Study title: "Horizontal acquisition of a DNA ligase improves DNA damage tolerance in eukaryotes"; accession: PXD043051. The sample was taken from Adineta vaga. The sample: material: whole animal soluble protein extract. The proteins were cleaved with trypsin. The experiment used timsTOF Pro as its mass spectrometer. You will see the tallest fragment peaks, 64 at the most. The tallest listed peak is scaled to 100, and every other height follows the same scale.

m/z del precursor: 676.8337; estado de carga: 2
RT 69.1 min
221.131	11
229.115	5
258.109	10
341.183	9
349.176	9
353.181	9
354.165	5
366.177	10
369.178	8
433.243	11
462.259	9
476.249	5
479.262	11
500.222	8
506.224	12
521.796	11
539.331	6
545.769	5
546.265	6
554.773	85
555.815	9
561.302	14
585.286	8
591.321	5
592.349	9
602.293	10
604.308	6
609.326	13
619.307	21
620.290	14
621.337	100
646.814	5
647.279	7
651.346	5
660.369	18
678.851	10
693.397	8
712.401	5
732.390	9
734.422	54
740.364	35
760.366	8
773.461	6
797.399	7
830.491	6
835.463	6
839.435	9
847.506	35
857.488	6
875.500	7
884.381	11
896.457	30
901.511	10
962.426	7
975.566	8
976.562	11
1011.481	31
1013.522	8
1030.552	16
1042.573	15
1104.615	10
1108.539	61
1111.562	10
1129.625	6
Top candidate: IMPDGVMFLSDK
ID confidence: secure, 99%
Not ruled out: none found
PTMs: none | Formula: C60H97N13O18S2 | Calculated mass: 1351.6516 Da | Matched intensity: 35% | Bond coverage: 9 of 11 | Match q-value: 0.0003 | Order taken from the database: S10-K12
Peak assignments: 349.176 -> y3, 462.259 -> y4, 609.326 -> y5, 740.364 -> y6, 839.435 -> y7, 896.457 -> y8, 1011.481 -> y9, 1108.539 -> y10, 554.773 -> y10(2+), 620.290 -> y11(2+), 591.321 -> y5-H2O, 545.769 -> y10-H2O(2+), 546.265 -> y10-NH3(2+), 369.178 -> int. PDGV, 500.222 -> int. PDGVM